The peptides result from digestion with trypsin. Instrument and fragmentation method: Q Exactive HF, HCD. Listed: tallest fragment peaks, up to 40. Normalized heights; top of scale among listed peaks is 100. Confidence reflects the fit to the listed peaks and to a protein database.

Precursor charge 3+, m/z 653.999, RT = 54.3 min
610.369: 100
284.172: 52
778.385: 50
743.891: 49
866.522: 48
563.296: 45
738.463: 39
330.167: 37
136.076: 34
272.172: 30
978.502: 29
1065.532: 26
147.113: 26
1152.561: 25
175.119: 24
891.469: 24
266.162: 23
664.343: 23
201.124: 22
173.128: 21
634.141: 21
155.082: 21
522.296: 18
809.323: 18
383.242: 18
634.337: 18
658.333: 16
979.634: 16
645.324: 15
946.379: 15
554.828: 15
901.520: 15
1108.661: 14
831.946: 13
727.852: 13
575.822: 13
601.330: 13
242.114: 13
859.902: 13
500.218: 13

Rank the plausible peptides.
KLYTGPGLAIHC(+47.98)M(+15.99)QVHK
Reliability: 90%
Also possible: -

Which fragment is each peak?
y2 284.17, y14++ 778.39, immonium Y 136.08, y1 147.11, y2-H2O 266.16, y6 809.32, y3 383.24, y5 658.33, y7 946.38, b9 901.52, y13++ 727.85, y15++ 859.90

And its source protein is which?
BUB3-interacting and GLEBS motif-containing protein ZNF207 (ZNF207, O43670), residues 43 to 59.